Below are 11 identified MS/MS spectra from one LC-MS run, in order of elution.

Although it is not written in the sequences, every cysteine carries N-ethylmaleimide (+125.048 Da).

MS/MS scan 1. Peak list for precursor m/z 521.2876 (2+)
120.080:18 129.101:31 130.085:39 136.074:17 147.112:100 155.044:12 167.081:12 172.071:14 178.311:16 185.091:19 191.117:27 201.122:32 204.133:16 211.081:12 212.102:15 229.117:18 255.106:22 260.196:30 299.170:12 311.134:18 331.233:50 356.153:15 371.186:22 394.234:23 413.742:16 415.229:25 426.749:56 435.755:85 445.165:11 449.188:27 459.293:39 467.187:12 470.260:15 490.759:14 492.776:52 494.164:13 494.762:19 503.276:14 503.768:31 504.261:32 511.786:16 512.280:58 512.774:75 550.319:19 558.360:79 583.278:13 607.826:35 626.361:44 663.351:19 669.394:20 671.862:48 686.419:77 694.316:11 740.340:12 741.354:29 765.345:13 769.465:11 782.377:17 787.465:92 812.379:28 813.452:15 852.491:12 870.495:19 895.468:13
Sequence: GNT[-18.0106]TQVQAIK (0.85); or other (0.15)
Annotated peaks: 129.101 (y_1-H2O), 130.085 (y_1-NH3), 147.112 (y_1), 155.044 (b_2-NH3), 167.081 (int(T[-18.0106]T-H2O)), 172.071 (b_2), 185.091 (int(T[-18.0106]T)), 255.106 (b_3), 260.196 (y_2), 299.170 (int(VQA)), 331.233 (y_3), 356.153 (b_4), 394.234 (y_7²⁺), 426.749 (y_8-H2O²⁺), 435.755 (y_8²⁺), 459.293 (y_4), 467.187 (b_5-NH3), 492.776 (y_9²⁺), 512.280 (parent-H2O²⁺), 512.774 (parent-NH3²⁺), 558.360 (y_5), 583.278 (b_6), 669.394 (y_6-NH3), 686.419 (y_6), 694.316 (b_7-NH3), 765.345 (b_8-NH3), 769.465 (y_7-H2O), 782.377 (b_8), 787.465 (y_7), 852.491 (y_8-H2O), 870.495 (y_8), 895.468 (b_9)

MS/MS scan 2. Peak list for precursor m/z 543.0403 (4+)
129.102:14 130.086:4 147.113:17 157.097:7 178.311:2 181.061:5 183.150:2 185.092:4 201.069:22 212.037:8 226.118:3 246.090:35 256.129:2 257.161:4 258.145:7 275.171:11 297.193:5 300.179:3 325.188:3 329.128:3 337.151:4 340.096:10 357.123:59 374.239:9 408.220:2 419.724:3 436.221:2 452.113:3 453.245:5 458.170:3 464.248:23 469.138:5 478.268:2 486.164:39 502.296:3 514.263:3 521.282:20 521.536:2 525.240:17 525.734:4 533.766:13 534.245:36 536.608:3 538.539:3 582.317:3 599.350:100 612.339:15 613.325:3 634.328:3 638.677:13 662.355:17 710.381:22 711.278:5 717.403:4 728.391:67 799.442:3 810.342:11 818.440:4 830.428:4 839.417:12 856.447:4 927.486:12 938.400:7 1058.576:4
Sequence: SPAGQGTHPLPAKPPAQAQTSK (0.90)
Annotated peaks: 129.102 (y_1-H2O), 130.086 (y_1-NH3), 147.113 (y_1), 157.097 (a_2), 185.092 (b_2), 226.118 (int(PAG)), 256.129 (b_3), 297.193 (int(PAK)), 464.248 (y_9²⁺), 521.282 (y_21⁴⁺), 521.536 (y_21⁴⁺ M+1), 538.539 (parent-H2O⁴⁺), 612.339 (y_12²⁺), 613.325 (b_13-NH3²⁺), 638.677 (y_19³⁺), 717.403 (y_14²⁺), 818.440 (b_17²⁺), 830.428 (y_8), 927.486 (y_9)

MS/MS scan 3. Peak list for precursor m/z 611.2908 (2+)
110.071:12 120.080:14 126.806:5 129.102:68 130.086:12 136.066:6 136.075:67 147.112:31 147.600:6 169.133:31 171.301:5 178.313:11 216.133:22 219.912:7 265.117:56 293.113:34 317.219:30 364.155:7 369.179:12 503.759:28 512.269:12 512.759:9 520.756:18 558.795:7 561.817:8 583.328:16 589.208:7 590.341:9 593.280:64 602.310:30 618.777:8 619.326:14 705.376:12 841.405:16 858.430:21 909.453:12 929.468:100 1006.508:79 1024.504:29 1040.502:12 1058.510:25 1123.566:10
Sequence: YEAH[+15.9949]DSSVGIK (0.90)
Annotated peaks: 110.071 (H immonium), 129.102 (y_1-H2O), 130.086 (y_1-NH3), 136.075 (Y immonium), 147.112 (y_1), 265.117 (a_2), 293.113 (b_2), 317.219 (y_3), 520.756 (y_10-H2O²⁺), 705.376 (y_7), 841.405 (y_8-NH3), 858.430 (y_8), 929.468 (y_9), 1040.502 (y_10-H2O), 1058.510 (y_10)

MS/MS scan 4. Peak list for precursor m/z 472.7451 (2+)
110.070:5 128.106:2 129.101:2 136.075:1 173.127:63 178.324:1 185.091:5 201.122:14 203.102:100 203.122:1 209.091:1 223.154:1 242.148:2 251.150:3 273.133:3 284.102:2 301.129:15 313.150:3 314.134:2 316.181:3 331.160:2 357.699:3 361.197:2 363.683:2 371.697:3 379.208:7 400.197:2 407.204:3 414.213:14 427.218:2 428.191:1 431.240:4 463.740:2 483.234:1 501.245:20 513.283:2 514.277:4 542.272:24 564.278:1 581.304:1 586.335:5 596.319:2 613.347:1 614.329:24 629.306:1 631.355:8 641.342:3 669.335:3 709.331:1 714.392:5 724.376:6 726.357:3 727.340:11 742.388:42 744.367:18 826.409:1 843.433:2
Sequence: TVYHIQPS (0.99)
Annotated peaks: 110.070 (H immonium), 136.075 (Y immonium), 173.127 (a_2), 185.091 (y_2-H2O), 201.122 (b_2), 203.102 (y_2), 223.154 (int(HI-CO)), 242.148 (int(IQ)), 251.150 (int(HI)), 273.133 (int(YH-CO)), 301.129 (int(YH)), 313.150 (y_3-H2O), 314.134 (y_3-NH3), 331.160 (y_3), 363.683 (y_6-H2O²⁺), 371.697 (b_6²⁺), 379.208 (int(HIQ)), 400.197 (int(VYH)), 414.213 (int(YHI)), 427.218 (y_4-NH3), 463.740 (parent-H2O²⁺), 483.234 (b_4-H2O), 501.245 (b_4), 513.283 (int(VYHI)), 542.272 (int(YHIQ)), 564.278 (y_5-NH3), 581.304 (y_5), 586.335 (a_5), 596.319 (b_5-H2O), 614.329 (b_5), 714.392 (a_6), 724.376 (b_6-H2O), 726.357 (y_6-H2O), 727.340 (y_6-NH3), 742.388 (b_6), 744.367 (y_6), 826.409 (y_7-NH3), 843.433 (y_7)

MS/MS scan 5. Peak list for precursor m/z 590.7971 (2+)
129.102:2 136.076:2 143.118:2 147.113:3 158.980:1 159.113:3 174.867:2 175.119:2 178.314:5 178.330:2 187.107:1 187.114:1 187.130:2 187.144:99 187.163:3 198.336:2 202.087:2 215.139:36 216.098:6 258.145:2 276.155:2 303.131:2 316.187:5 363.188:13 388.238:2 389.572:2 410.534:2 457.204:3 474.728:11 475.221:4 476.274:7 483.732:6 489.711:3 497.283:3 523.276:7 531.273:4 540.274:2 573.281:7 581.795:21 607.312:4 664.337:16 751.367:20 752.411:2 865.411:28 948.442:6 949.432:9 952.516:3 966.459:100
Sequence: TLTNSGMLSEK (0.99)
Annotated peaks: 129.102 (y_1-H2O), 147.113 (y_1), 187.144 (a_2), 215.139 (b_2), 216.098 (int(TN)), 258.145 (y_2-H2O), 276.155 (y_2), 303.131 (int(TNS)), 316.187 (b_3), 363.188 (y_3), 474.728 (y_9-H2O²⁺), 475.221 (y_9-NH3²⁺), 476.274 (y_4), 483.732 (y_9²⁺), 531.273 (y_10-H2O²⁺), 540.274 (y_10²⁺), 581.795 (parent-H2O²⁺), 607.312 (y_5), 664.337 (y_6), 751.367 (y_7), 865.411 (y_8), 948.442 (y_9-H2O), 949.432 (y_9-NH3), 966.459 (y_9)

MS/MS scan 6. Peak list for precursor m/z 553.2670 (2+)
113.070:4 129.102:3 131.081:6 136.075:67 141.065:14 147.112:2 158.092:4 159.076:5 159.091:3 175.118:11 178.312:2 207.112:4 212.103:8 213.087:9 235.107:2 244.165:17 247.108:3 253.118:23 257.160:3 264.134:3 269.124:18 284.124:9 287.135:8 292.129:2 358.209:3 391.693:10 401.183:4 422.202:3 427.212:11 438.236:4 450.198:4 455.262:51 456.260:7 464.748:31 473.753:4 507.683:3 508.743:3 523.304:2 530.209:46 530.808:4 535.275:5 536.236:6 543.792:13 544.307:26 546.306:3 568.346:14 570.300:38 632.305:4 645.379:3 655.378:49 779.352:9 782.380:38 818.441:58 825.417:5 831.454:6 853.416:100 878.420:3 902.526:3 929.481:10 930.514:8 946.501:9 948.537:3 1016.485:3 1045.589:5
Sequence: DRLANPDAYA (0.95)
Annotated peaks: 136.075 (Y immonium), 235.107 (y_2-H2O), 253.118 (y_2), 284.124 (int(PDA)), 391.693 (b_7²⁺), 427.212 (b_8²⁺), 456.260 (b_4), 508.743 (b_9²⁺), 536.236 (y_5), 570.300 (b_5), 782.380 (b_7), 825.417 (a_8), 853.416 (b_8), 1016.485 (b_9)

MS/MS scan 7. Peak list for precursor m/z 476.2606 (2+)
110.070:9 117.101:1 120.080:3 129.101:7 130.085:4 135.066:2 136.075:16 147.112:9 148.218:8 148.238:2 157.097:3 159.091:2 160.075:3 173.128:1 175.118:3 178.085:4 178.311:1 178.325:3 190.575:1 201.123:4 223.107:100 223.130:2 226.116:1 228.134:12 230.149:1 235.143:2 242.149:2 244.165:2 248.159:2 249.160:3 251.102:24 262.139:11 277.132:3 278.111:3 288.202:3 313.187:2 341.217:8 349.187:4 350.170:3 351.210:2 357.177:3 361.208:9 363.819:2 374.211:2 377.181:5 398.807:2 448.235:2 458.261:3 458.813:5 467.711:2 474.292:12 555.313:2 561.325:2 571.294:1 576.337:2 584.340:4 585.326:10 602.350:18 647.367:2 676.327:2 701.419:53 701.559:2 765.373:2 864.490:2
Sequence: SYVQLVDK (0.99)
Annotated peaks: 129.101 (y_1-H2O), 130.085 (y_1-NH3), 136.075 (Y immonium), 147.112 (y_1), 223.107 (a_2), 228.134 (int(VQ)), 242.149 (int(QL)), 251.102 (b_2), 262.139 (y_2), 341.217 (int(VQL)), 350.170 (b_3), 351.210 (y_6²⁺), 361.208 (y_3), 474.292 (y_4), 584.340 (y_5-H2O), 585.326 (y_5-NH3), 602.350 (y_5), 701.419 (y_6)

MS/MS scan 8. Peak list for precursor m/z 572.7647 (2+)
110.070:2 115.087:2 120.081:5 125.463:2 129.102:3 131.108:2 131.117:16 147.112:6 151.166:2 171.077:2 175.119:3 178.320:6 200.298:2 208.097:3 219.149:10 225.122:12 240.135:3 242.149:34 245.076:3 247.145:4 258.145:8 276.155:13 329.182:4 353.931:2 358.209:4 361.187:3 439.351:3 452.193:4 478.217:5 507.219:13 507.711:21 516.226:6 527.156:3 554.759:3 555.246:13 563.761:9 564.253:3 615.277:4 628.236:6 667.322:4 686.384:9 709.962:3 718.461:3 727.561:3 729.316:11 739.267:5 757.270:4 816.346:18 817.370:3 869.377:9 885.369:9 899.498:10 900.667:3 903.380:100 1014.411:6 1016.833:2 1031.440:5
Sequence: IQSSGGHSDEK (0.99)
Annotated peaks: 110.070 (H immonium), 129.102 (y_1-H2O), 147.112 (y_1), 225.122 (b_2-NH3), 242.149 (b_2), 245.076 (int(DE)), 258.145 (y_2-H2O), 276.155 (y_2), 329.182 (b_3), 452.193 (y_9²⁺), 478.217 (y_4), 507.219 (y_10-H2O²⁺), 507.711 (y_10-NH3²⁺), 516.226 (y_10²⁺), 563.761 (parent-H2O²⁺), 564.253 (parent-NH3²⁺), 615.277 (y_5), 667.322 (b_7), 729.316 (y_7), 816.346 (y_8), 869.377 (b_9), 885.369 (y_9-H2O), 903.380 (y_9), 1014.411 (y_10-NH3), 1031.440 (y_10)

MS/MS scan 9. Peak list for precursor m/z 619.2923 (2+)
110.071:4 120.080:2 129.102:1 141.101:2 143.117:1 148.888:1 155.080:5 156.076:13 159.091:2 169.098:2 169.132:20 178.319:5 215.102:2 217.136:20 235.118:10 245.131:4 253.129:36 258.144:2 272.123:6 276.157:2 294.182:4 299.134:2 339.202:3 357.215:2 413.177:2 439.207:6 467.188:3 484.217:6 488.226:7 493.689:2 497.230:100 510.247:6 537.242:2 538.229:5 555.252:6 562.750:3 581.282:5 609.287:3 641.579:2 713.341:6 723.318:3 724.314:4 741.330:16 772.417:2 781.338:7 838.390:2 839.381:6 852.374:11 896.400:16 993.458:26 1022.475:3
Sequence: VDGLAGDFADEK isolated at M+1 (0.90)
Annotated peaks: 120.080 (F immonium), 129.102 (y_1-H2O), 215.102 (b_2), 258.144 (y_2-H2O), 272.123 (b_3), 276.157 (y_2), 609.287 (y_5), 724.314 (y_6), 781.338 (y_7), 852.374 (y_8), 1022.475 (y_10)

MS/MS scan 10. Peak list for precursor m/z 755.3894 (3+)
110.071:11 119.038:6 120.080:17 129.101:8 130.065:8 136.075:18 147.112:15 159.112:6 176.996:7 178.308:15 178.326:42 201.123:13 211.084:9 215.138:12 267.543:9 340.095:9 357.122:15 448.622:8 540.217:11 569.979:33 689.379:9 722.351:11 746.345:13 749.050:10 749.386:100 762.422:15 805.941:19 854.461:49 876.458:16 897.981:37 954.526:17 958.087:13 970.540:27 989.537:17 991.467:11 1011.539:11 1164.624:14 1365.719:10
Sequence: QCISPSFIVGHPQVMSPLAK (0.90)
Annotated peaks: 110.071 (H immonium), 120.080 (F immonium), 129.101 (y_1-H2O), 147.112 (y_1), 201.123 (y_2-NH3), 340.095 (b_2-NH3), 357.122 (b_2), 540.217 (b_4-NH3), 749.386 (parent-H2O³⁺), 762.422 (y_14²⁺), 805.941 (y_15²⁺), 854.461 (y_16²⁺), 897.981 (y_17²⁺), 954.526 (y_18²⁺), 970.540 (y_9), 1164.624 (y_11)

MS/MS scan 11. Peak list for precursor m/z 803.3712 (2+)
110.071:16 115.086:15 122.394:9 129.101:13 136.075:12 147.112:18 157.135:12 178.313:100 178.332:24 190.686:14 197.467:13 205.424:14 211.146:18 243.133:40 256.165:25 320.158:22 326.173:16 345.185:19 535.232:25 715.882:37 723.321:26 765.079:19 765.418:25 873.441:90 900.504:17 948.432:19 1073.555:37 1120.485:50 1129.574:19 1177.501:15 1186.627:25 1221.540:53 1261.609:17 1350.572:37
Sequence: AALETGDINWHTMF (0.90)
Annotated peaks: 110.071 (H immonium), 115.086 (a_2), 256.165 (b_3), 535.232 (y_4), 723.321 (y_12-H2O²⁺), 948.432 (y_7), 1120.485 (y_9), 1221.540 (y_10), 1350.572 (y_11)

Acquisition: Species listed for the study: Yarrowia lipolytica and Rhodotorula toruloides. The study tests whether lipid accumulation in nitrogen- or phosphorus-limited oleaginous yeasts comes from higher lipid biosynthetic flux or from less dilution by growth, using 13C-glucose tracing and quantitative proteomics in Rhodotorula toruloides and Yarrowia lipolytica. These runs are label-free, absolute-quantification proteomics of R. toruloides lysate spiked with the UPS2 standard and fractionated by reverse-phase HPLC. Conditions of this sample: strain: IFO0880; material: cells; method: label-free data-dependent acquisition, Orbitrap Fusion Lumos. Digestion protease: trypsin. Tandem mass spectra were obtained by HCD.